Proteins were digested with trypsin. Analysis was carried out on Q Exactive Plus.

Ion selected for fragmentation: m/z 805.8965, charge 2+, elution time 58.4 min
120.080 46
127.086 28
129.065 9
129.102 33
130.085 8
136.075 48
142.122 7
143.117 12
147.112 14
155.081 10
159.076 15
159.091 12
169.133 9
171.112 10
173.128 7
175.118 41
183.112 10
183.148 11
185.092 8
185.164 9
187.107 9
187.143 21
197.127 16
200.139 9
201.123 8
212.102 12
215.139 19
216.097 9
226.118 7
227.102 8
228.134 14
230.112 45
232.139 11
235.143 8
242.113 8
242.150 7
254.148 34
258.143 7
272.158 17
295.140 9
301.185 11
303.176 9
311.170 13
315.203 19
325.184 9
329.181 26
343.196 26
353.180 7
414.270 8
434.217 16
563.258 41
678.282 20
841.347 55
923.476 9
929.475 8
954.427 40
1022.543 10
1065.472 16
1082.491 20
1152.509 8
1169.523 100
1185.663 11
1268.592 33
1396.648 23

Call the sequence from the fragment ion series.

Taking the precursor at m/z 805.8965 with its charge of 2+, we get a neutral mass of 1609.778 Da.

y series, C-terminal residue first, counted from water plus a proton (19.018):
y1 175.118: +156.100 = R
y2 232.139: +57.021 = G
y3 303.176: +71.037 = A
y4 434.217: +131.041 = M
y5 563.258: +129.041 = E
y6 678.282: +115.024 = D
y7 841.347: +163.065 = Y
y8 954.427: +113.080 = L/I
y9 1082.491: +128.064 = Q
y10 1169.523: +87.032 = S
y11 1268.592: +99.069 = V
y(n) 1396.648: +128.056 = possibly Q, or A + G (order not shown)
Subtract the last y ion from the whole peptide (MH+): 214.14 = possibly L/I + T (order not shown)

b ladder as read from the N-terminus, with a proton (1.007) as the base:
b2 215.139: +214.132 = possibly L/I + T (order not shown)
b3 272.158: +57.019 = G
b4 343.196: +71.038 = A

Putting the steps together: (214.132 Da)GAVSQLYDEMAGR. This is not a full sequence. Any L could be I.

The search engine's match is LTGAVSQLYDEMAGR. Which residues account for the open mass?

214.132: LT, 214.132 by calculation
Calculated mass 1609.777 Da; observed 1609.778 Da.

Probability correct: 99%
Peak labels:
175.118  y1
232.139  y2
303.176  y3
434.217  y4
563.258  y5
678.282  y6
841.347  y7
954.427  y8
1082.491  y9
1169.523  y10
1268.592  y11
1396.648  y13
215.139  b2
272.158  b3
343.196  b4
1065.472  y9-NH3
197.127  b2-H2O
254.148  b3-H2O
325.184  b4-H2O
187.143  a2
315.203  a4
129.065  internal GA
143.117  internal AV-CO
159.076  internal TG
171.112  internal AV
187.107  internal VS
212.102  internal TGA-H2O
216.097  internal SQ
228.134  internal GAV
230.112  internal TGA
242.150  internal QL
258.143  internal AVS
311.170  internal SQL-H2O
329.181  internal SQL
136.075  Y immonium